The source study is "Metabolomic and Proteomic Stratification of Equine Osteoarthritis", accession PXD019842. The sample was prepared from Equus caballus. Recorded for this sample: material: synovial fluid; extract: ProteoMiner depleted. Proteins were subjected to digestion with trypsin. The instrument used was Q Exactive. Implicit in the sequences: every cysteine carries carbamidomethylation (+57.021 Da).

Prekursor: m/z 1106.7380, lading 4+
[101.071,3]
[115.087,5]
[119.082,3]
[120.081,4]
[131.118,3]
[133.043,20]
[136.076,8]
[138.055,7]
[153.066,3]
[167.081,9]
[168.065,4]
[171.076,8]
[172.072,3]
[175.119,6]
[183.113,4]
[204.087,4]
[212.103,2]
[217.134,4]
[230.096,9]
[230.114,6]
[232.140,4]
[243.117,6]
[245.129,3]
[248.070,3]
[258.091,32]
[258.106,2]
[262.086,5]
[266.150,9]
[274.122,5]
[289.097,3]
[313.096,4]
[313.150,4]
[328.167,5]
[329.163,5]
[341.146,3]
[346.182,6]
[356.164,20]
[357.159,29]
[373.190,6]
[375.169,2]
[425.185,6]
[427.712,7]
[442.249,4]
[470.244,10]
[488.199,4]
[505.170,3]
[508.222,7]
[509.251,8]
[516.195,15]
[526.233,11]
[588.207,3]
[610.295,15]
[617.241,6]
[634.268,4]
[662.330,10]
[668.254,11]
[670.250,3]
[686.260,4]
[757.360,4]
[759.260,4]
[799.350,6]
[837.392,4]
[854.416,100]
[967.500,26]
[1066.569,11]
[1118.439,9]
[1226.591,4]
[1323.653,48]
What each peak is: y1 = 175.119 | y2 = 232.140 | y3 = 346.182 | y4 = 509.251 | y5 = 610.295 | y6 = 757.360 | y7 = 854.416 | y7²⁺ = 427.712 | y8 = 967.500 | y9 = 1066.569 | y10 = 1226.591 | y11 = 1323.653 | y11²⁺ = 662.330 | b3 = 356.164 | b4 = 516.195 | b5 = 617.241 | b10 = 1118.439 | y7-NH3 = 837.392 | b6-H2O = 759.260 | a3 = 328.167 | a4 = 488.199 | internal GN = 172.072 | internal TQ-H2O = 212.103 | internal PF-CO = 217.134 | internal PC-CO = 230.096 | internal TQ = 230.114 | internal PF = 245.129 | internal SC = 248.070 | internal PC = 258.091 | internal CT = 262.086 | internal LC = 274.122 | internal CQ = 289.097 | internal PCV = 357.159 | internal CVL = 373.190 | internal LCT = 375.169 | internal PCVL = 470.244 | internal SCQE = 505.170 | internal FTYN = 526.233 | Imm-Q = 101.071 | Imm-F = 120.081 | Imm-C(cam) = 133.043 | Imm-Y = 136.076
Assignment: [Gln->pyro-Glu]-QMLCTCLGNGVSCQETAVTQTYGGNSNGEPCVLPFTYNGR
Estimated confidence: 90%
Calculated monoisotopic mass: 4422.9072 Da
Precursor mass error: +3.5 ppm
Matched intensity: 79%
Bonds covered: 15 of 39
Source protein: Fibronectin (FN1, Q28377)
Order not fixed by the main ion series: Q1-L3, C6-G10, V11-E29